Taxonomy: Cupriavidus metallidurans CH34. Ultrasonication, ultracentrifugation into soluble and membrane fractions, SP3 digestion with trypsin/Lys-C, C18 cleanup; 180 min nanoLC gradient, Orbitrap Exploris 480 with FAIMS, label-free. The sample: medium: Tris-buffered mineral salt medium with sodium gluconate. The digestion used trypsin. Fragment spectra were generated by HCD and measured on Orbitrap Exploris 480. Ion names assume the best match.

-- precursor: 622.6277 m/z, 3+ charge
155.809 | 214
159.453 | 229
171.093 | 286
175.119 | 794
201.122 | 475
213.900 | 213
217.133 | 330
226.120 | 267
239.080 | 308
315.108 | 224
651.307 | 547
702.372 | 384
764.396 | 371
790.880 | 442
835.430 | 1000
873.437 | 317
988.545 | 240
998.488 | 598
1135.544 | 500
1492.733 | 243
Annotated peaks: 175.119 -> y1, 226.120 -> y3(2+), 651.307 -> y5, 764.396 -> y6, 835.430 -> y7, 998.488 -> y8, 1135.544 -> y9, 790.880 -> y14(2+)
Sequence: GDIGSTAEHYAIEAFER [0.99]
Chemical formula: C81H120N22O29; Calculated mass: 1864.8592 Da; Intensity explained: 57%; Protein: Orotidine 5'-phosphate decarboxylase (pyrF, Q1LIV4); Measured neutral mass: 1864.861 Da